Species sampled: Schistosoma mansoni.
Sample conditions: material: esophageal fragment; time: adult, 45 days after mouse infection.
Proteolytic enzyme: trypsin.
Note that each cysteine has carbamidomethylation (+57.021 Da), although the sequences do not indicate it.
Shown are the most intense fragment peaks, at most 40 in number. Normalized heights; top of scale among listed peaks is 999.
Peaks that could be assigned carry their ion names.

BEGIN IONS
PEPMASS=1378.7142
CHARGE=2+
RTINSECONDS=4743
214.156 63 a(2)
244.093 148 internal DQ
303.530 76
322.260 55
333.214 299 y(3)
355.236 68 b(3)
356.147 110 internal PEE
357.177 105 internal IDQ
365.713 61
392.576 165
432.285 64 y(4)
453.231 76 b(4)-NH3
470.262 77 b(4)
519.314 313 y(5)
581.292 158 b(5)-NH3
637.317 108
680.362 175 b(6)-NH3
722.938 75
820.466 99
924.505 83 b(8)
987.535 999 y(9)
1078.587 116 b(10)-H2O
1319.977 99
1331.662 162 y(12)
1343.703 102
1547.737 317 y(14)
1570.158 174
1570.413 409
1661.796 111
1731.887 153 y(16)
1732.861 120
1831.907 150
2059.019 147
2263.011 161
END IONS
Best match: QLIDQVVQTALSETQDPEEISVSVK, probability 90%
Modified residues: none | Formula: C118H198N30O45 | Precursor mass error: +0.4 ppm | Matched intensity: 62% | Species: Schistosoma mansoni | Neutral mass: 2755.414 Da | Residues whose order the peaks leave open: Q1-I3, Q5-Q8, A10-L11, S12-E13, T14-D16, P17-I20, S23-K25